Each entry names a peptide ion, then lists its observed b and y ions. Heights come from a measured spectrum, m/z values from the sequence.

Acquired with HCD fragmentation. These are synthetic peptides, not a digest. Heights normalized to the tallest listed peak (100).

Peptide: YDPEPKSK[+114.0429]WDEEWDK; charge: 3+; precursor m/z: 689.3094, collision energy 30
147.113 = 6 [y1]; 262.140 = 7 [y2];
279.098 = 16 [b2]; 448.219 = 5 [y3];
577.262 = 3 [y4]; 680.812 = 2 [b10(2+)];
706.304 = 5 [y5]; 732.841 = 3 [y10(2+)];
781.368 = 100 [y11(2+)]; 821.331 = 9 [y6];
845.889 = 4 [y12(2+)]; 894.415 = 48 [y13(2+)];
951.929 = 4 [y14(2+)]; 1007.411 = 6 [y7];
1249.548 = 1 [y8]; 1336.580 = 4 [y9];
1561.728 = 2 [y11]

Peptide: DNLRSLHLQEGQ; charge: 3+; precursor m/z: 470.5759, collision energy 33
147.076 = 38 [y1]; 204.098 = 9 [y2];
230.077 = 8 [b2]; 418.722 = 100 [b7(2+)];
475.264 = 44 [b8(2+)]; 499.262 = 4 [b4];
539.294 = 88 [b9(2+)]; 586.294 = 5 [b5];
590.825 = 2 [y10(2+)]; 603.815 = 39 [b10(2+)];
632.326 = 44 [b11(2+)]; 699.378 = 26 [b6];
836.437 = 41 [b7]; 949.521 = 22 [b8]

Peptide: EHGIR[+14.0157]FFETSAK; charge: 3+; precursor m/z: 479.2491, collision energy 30
147.113 = 26 [y1]; 218.150 = 11 [y2];
267.109 = 19 [b2]; 305.182 = 6 [y3];
324.130 = 1 [b3]; 406.230 = 8 [y4];
451.238 = 4 [b7(2+)]; 500.267 = 8 [y8(2+)];
515.759 = 5 [b8(2+)]; 535.272 = 8 [y5];
556.809 = 8 [y9(2+)]; 566.283 = 3 [b9(2+)];
585.319 = 100 [y10(2+)]; 609.799 = 1 [b10(2+)];
645.317 = 3 [b11(2+)]; 653.849 = 4 [y11(2+)];
682.341 = 3 [y6]; 829.409 = 4 [y7];
901.468 = 1 [b7]; 1030.510 = 1 [b8]

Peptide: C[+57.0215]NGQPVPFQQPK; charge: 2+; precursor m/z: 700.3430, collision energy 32
147.113 = 4 [y1]; 244.166 = 15 [y2];
275.081 = 31 [b2]; 332.102 = 44 [b3];
372.224 = 6 [y3]; 372.706 = 3 [y6(2+)];
460.161 = 18 [b4]; 470.766 = 2 [y8(2+)];
500.283 = 6 [y4]; 647.351 = 4 [y5];
656.282 = 4 [b6]; 744.404 = 100 [y6];
843.472 = 7 [y7]; 940.525 = 96 [y8];
1125.605 = 9 [y10]

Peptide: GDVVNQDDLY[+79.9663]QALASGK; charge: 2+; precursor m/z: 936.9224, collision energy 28
147.113 = 6 [y1]; 204.134 = 23 [y2];
272.124 = 100 [b3]; 291.166 = 56 [y3];
362.203 = 72 [y4]; 371.193 = 22 [b4];
475.287 = 31 [y5]; 485.235 = 10 [b5];
546.325 = 25 [y6]; 613.294 = 8 [b6];
674.383 = 26 [y7]; 694.808 = 4 [y12(2+)];
728.321 = 4 [b7]; 751.830 = 12 [y13(2+)];
801.364 = 7 [y14(2+)]; 917.413 = 31 [y8];
956.432 = 2 [b9]; 1030.497 = 18 [y9];
1145.524 = 39 [y10]; 1260.551 = 54 [y11];
1388.609 = 2 [y12]; 1398.557 = 5 [b12];
1502.652 = 45 [y13]

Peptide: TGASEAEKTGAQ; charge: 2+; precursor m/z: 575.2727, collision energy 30
147.076 = 37 [y1]; 159.076 = 99 [b2];
230.114 = 57 [b3]; 446.188 = 17 [b5];
460.720 = 17 [y9(2+)]; 504.278 = 36 [y5];
633.320 = 54 [y6]; 704.357 = 100 [y7];
833.400 = 47 [y8]; 920.432 = 89 [y9];
991.469 = 26 [y10]; 1003.469 = 19 [b11]

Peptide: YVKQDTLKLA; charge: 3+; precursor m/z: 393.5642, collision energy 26
203.139 = 41 [y2]; 263.139 = 21 [b2];
273.186 = 3 [y5(2+)]; 317.663 = 10 [b5(2+)];
331.234 = 48 [y3]; 368.187 = 3 [b6(2+)];
391.234 = 3 [b3]; 444.318 = 38 [y4];
458.777 = 100 [y8(2+)]; 508.311 = 79 [y9(2+)];
519.293 = 7 [b4]; 634.320 = 7 [b5];
660.393 = 10 [y6]; 788.451 = 21 [y7];
848.451 = 3 [b7]

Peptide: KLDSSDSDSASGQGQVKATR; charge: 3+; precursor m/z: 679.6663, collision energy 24
595.318 = 33 [y12(2+)]; 696.347 = 33 [y14(2+)];
898.406 = 100 [y18(2+)]; 954.948 = 100 [y19(2+)]

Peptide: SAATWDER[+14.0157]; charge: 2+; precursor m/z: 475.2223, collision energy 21
159.076 = 67 [b2]; 189.135 = 4 [y1];
230.114 = 38 [b3]; 310.145 = 6 [y4(2+)];
318.177 = 18 [y2]; 331.161 = 24 [b4];
360.669 = 17 [y5(2+)]; 396.188 = 29 [y6(2+)];
433.204 = 24 [y3]; 619.283 = 74 [y4];
720.331 = 74 [y5]; 791.368 = 100 [y6];
862.405 = 2 [y7]

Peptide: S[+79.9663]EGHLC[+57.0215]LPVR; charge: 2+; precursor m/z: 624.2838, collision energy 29
175.119 = 28 [y1]; 274.187 = 2 [y2];
371.240 = 46 [y3]; 447.753 = 100 [y7(2+)];
476.263 = 45 [y8(2+)]; 484.324 = 21 [y4];
491.129 = 15 [b4]; 540.785 = 21 [y9(2+)];
604.213 = 9 [b5]; 644.355 = 93 [y5];
757.439 = 70 [y6]; 764.243 = 6 [b6];
877.327 = 7 [b7]; 894.498 = 13 [y7];
951.519 = 6 [y8]